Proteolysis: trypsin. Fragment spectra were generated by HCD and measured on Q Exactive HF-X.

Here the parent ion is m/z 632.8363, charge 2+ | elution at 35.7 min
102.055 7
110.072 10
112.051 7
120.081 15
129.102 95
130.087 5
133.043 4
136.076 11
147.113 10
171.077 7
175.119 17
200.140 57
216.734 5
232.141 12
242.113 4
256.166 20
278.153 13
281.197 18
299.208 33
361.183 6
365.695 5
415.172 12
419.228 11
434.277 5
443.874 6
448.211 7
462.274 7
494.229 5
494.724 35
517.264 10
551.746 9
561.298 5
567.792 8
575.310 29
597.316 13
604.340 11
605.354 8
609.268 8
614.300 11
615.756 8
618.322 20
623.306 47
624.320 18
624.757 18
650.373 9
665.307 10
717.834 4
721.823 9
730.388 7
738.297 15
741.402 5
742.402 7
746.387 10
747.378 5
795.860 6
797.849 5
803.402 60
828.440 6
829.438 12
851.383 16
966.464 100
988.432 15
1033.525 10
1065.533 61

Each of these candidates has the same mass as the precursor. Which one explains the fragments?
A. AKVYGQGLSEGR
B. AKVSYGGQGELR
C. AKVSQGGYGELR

AKVYGQGLSEGR, candidate A. The counts of b and y ions that match are 16 for A, 6 for B and 6 for C.

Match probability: 99%
Fragment matches: 102.055 -> imm E, 136.076 -> imm Y, 175.119 -> y(1), 200.140 -> b(2), 232.141 -> y(2), 281.197 -> b(3)-H2O, 299.208 -> b(3), 361.183 -> y(3), 434.277 -> a(4), 448.211 -> y(4), 462.274 -> b(4), 517.264 -> b(10)²⁺, 561.298 -> y(5), 597.316 -> y(11)²⁺, 618.322 -> y(6), 624.320 -> precursor-NH3²⁺, 746.387 -> y(7), 803.402 -> y(8), 966.464 -> y(9), 1033.525 -> b(10), 1065.533 -> y(10)